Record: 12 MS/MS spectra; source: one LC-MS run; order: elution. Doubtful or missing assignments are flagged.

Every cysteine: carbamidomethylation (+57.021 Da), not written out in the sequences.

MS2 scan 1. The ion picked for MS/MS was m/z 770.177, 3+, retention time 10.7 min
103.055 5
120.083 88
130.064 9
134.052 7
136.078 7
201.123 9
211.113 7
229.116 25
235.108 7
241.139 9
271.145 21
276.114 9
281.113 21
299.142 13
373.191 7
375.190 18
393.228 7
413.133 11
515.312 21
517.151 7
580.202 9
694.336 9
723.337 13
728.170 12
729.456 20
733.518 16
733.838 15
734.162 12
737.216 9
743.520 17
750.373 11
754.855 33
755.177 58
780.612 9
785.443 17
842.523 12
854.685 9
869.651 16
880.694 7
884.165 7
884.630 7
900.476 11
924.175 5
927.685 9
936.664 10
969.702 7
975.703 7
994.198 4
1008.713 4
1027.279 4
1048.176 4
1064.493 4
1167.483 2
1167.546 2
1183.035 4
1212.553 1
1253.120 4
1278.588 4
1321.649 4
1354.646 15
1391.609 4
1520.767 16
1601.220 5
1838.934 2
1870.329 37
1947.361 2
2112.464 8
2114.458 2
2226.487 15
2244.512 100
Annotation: no assignments
Possible peptides: unknown
Precursor neutral mass: 2307.509 Da

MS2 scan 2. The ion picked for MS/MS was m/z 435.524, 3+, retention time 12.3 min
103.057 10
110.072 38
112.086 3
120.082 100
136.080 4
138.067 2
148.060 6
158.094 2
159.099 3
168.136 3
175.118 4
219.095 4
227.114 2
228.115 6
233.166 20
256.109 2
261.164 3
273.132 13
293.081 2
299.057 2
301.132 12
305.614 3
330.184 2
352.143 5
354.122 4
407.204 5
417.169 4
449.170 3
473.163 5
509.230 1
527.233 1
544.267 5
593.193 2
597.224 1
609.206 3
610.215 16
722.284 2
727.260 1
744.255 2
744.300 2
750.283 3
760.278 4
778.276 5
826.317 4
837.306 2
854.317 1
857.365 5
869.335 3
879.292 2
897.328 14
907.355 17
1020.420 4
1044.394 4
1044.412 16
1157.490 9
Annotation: no assignments
Possible peptides: no reliable match
Precursor neutral mass: 1303.550 Da

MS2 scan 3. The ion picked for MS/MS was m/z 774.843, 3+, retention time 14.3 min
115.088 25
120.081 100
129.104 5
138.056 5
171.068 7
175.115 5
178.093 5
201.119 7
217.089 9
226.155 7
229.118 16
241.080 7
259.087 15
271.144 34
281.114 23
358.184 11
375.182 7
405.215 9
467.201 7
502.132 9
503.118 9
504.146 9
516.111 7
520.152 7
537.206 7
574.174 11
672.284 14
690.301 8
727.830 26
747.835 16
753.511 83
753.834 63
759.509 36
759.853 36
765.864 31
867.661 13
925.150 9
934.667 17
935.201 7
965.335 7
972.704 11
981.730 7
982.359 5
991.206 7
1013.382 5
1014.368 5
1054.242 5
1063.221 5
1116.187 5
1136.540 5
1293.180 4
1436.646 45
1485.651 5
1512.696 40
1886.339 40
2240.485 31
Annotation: no assignments
Possible peptides: no peptide assigned
Precursor neutral mass: 2321.507 Da

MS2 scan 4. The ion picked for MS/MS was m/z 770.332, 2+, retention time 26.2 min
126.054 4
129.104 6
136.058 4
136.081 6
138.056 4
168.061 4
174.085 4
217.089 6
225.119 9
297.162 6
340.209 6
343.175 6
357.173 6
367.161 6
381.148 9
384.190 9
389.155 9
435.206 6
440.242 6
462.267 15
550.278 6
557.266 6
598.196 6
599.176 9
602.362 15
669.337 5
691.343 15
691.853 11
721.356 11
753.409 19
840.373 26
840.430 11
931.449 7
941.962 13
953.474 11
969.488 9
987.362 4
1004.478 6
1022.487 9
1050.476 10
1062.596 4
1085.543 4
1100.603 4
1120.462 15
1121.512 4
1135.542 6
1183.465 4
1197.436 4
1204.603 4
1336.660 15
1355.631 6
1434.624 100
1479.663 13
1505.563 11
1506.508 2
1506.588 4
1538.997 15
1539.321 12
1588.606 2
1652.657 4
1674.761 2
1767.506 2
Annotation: no assignments
Possible peptides: no peptide assigned
Precursor neutral mass: 1538.649 Da

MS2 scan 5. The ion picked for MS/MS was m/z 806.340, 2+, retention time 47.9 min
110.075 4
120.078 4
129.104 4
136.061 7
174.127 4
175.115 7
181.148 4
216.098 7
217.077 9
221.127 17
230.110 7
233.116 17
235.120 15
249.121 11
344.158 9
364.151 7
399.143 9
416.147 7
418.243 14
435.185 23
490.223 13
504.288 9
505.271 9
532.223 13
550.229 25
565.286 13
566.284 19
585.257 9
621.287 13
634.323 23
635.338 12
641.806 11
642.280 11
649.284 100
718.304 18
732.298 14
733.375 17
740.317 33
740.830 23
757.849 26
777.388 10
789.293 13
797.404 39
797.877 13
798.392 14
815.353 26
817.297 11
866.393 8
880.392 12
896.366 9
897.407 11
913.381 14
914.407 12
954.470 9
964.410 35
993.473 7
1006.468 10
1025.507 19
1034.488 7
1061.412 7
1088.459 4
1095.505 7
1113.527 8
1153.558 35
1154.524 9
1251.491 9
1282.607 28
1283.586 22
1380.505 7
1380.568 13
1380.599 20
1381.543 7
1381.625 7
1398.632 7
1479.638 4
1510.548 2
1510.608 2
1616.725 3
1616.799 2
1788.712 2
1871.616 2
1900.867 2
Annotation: no assignments
Possible peptides: unidentified
Precursor neutral mass: 1610.665 Da

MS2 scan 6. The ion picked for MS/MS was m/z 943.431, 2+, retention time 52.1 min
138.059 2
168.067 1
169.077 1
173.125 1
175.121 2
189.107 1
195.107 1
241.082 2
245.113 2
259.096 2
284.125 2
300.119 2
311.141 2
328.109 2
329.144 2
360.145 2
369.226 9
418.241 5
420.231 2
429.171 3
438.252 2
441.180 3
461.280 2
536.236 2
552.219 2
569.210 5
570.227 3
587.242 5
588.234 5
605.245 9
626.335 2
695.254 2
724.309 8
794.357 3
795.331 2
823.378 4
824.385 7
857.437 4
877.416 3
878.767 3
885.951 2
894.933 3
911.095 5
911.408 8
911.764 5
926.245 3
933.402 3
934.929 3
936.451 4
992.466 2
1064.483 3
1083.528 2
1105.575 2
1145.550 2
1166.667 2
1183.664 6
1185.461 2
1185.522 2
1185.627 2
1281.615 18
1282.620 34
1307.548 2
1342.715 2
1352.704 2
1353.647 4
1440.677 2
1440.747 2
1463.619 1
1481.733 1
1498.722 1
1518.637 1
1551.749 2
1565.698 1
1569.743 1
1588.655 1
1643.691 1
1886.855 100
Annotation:
175.12 → y_1 +R
369.23 → y_3 +PP
536.24 → y_4 +S[Phospho]
724.31 → y_6 +TS
823.38 → y_7 +V
936.45 → y_8 +L
1083.53 → y_9 +F
1281.62 → y_11 +PT
605.25 → b_6
438.25 → y_4-H3PO4
626.34 → y_6-H3PO4
1183.66 → y_11-H3PO4
300.12 → b_3-H2O
429.17 → b_4-H2O
587.24 → b_6-H2O
934.93 → precursor-NH3^2
461.28 → int. TFLV
Possible peptides:
#1 STEESAPTFLVTSS[Phospho]PPR (prob. 0.90)
Precursor neutral mass: 1884.847 Da

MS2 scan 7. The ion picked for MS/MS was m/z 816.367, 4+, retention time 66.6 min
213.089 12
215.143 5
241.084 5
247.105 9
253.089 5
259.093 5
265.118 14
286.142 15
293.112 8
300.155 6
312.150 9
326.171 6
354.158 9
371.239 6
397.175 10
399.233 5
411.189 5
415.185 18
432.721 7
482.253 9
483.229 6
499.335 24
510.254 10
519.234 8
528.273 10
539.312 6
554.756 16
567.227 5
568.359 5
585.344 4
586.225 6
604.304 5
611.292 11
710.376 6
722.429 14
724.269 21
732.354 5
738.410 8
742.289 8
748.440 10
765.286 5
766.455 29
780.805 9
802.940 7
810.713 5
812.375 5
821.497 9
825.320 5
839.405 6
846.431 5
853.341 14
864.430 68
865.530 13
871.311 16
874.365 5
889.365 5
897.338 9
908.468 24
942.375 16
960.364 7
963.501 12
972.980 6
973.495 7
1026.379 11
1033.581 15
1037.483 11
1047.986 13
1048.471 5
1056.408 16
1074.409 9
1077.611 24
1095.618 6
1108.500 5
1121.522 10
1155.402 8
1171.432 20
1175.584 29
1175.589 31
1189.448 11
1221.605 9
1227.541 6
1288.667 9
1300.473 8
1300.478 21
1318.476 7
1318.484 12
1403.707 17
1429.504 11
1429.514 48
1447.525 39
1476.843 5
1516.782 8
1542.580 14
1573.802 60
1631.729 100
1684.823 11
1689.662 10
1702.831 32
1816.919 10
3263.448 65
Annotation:
499.34 → y_4
864.43 → y_7 +PTS[Phospho]
432.72 → y_7^2
963.50 → y_8 +V
482.25 → y_8^2
1175.58 → y_10 +PD
1288.67 → y_11 +L
1403.71 → y_12 +D
1516.78 → y_13 +L
1573.80 → y_14 +G
1702.83 → y_15 +E
908.47 → y_16^2 +I
972.98 → y_17^2 +E
293.11 → b_2 +EY
960.36 → b_8
1074.41 → b_9 +N
1189.45 → b_10 +D
1318.48 → b_11 +E
1447.53 → b_12 +E
724.27 → b_12^2
780.81 → b_13^2 +I
1689.66 → b_14 +E
568.36 → y_5-H3PO4
766.46 → y_7-H3PO4
846.43 → y_7-H2O
865.53 → y_8-H3PO4
1077.61 → y_10-H3PO4
539.31 → y_10-H3PO4^2
738.41 → y_14-H3PO4^2
1684.82 → y_15-H2O
802.94 → y_15-H3PO4^2
742.29 → b_6-H2O
871.31 → b_7-H2O
942.38 → b_8-H2O
1056.41 → b_9-H2O
1171.43 → b_10-H2O
586.23 → b_10-H2O^2
1300.47 → b_11-H2O
1429.51 → b_12-H2O
1542.58 → b_13-H2O
265.12 → a_2
1631.73 → precursor^2
213.09 → int. PD
241.08 → int. EE-H2O
259.09 → int. EE
286.14 → int. GLD
300.16 → int. IEG
326.17 → int. DLP
415.19 → int. EGLD
510.25 → int. PDVPT
Possible peptides:
#1 EYSQDHEANDEEIEGLDLPDVPTS[Phospho]PVRK (prob. 0.98)
Precursor neutral mass: 3261.439 Da

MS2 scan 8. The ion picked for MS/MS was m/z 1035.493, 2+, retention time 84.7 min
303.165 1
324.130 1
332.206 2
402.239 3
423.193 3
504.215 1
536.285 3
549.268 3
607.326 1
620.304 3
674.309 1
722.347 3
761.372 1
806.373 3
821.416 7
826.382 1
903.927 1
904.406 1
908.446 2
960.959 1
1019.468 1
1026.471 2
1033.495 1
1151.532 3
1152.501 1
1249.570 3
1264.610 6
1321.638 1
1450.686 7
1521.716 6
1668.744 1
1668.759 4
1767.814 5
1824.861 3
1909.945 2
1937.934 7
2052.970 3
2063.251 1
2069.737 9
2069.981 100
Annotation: no assignments
Possible peptides: not identified
Precursor neutral mass: 2068.971 Da

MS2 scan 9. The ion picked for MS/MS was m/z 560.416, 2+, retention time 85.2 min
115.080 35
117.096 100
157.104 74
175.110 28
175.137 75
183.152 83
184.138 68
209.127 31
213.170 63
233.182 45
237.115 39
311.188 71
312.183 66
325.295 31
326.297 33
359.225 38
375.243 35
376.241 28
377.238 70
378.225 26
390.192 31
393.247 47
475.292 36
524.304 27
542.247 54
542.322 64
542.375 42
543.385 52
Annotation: no assignments
Possible peptides: unassigned
Precursor neutral mass: 1118.817 Da

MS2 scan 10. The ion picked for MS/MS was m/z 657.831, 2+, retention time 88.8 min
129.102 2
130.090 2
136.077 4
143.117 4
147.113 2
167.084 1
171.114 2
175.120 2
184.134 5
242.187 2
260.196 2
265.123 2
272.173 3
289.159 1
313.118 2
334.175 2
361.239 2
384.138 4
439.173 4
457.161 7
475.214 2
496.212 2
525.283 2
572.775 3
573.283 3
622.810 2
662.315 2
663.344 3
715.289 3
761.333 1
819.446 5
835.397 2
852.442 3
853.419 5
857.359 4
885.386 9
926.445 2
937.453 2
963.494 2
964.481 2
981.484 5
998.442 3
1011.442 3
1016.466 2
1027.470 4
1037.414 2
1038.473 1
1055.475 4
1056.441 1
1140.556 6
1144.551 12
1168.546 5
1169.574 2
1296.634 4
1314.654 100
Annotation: no assignments
Possible peptides: unassigned
Precursor neutral mass: 1313.647 Da

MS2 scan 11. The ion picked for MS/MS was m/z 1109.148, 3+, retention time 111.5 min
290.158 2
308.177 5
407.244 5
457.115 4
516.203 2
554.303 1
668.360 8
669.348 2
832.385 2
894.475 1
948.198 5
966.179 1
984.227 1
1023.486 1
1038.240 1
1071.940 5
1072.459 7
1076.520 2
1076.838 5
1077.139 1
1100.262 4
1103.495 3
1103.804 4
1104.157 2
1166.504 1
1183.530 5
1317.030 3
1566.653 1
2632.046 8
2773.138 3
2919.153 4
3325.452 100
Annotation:
1071.94 → y_19^2
2919.15 → y_26
308.18 → b_3 +AVH
407.24 → b_4 +V
554.30 → b_5 +F
668.36 → b_6 +N
1183.53 → b_11
290.16 → b_3-H2O
1166.50 → b_11-NH3
Possible peptides:
#1 AVHVFNPESSDPSSSNQQNEDEVSSRS[Phospho]PSK (prob. 0.30)
#2 AVHVFNPESSDPSSSNQQNEDEVSSRSPS[Phospho]K (prob. 0.10)
#3 AVHVFNPESSDPSSSNQQNEDEVSS[Phospho]RSPSK (prob. 0.05)
#4 AVHVFNPESSDPSSSNQQNEDEVS[Phospho]SRSPSK (prob. 0.05)
Precursor neutral mass: 3324.422 Da

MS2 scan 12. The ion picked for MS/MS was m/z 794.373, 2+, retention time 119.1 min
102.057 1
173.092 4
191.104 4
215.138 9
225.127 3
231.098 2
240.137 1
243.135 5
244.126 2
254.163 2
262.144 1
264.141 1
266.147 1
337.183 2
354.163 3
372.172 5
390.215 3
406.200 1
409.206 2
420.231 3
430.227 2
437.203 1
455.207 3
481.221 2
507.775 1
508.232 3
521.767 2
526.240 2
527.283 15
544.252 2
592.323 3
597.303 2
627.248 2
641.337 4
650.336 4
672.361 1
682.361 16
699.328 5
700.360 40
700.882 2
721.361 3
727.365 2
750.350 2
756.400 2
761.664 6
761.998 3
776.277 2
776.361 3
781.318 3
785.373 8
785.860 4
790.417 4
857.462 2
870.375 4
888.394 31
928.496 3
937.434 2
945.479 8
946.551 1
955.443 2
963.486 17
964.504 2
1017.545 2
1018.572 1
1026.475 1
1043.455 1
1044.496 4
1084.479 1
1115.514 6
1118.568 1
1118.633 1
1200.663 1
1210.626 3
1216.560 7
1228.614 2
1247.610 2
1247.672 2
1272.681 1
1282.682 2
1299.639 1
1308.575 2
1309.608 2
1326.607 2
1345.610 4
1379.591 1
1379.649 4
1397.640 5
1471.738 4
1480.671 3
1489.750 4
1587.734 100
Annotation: no assignments
Possible peptides: unidentified
Precursor neutral mass: 1586.731 Da

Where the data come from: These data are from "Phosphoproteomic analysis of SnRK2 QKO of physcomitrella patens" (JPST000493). The study looks for phosphoproteins that act downstream of SnRK2 protein kinases in abscisic acid (ABA) signalling in the moss Physcomitrella patens. Phosphoproteomes of a SnRK2 quadruple knockout mutant were measured by label-free LC-MS/MS, presumably alongside wild type. Sample details: organism: Physcomitrella patens. Cleavage enzyme: trypsin. Data acquired on TripleTOF 5600.